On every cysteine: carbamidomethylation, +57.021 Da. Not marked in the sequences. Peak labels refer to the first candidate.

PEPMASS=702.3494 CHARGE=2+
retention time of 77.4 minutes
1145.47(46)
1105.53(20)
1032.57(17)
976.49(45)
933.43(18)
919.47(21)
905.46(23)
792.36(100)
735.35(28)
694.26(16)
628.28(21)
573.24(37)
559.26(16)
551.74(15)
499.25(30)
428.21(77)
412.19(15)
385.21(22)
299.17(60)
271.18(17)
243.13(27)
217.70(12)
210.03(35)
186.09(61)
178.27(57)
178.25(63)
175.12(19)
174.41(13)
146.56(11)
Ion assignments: 735.35 = y6; 792.36 = y7; 905.46 = y8; 976.49 = y9; 1105.53 = y10; 186.09 = b2; 299.17 = b3; 428.21 = b4; 499.25 = b5; 271.18 = a3; 243.13 = int LE; 385.21 = int ALEA
Call: [Carbamyl]-AALEALGSCLNNK
Match probability: 0.90
Modified residues: carbamylation on the N-terminus; Elemental formula: C57H98N18O21S; Theoretical neutral mass: 1402.6875 Da; Explained intensity: 54%; Bonds covered: 6 of 12; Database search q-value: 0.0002; From protein: Serine hydroxymethyltransferase, mitochondrial (Shmt2, Q9CZN7); Organism: Mus musculus; Stretches of unproven order: A1-A2, S8-K13

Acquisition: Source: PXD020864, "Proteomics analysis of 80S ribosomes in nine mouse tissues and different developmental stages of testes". The analysed material came from Mus musculus. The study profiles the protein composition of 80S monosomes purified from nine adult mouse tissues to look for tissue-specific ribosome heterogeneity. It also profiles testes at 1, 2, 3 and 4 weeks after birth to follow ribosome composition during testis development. The sample: material: liver; time: adult; extract: 80S ribosome (monosome) proteins. Proteins were digested with trypsin. Instrument: Orbitrap Fusion Lumos, HCD.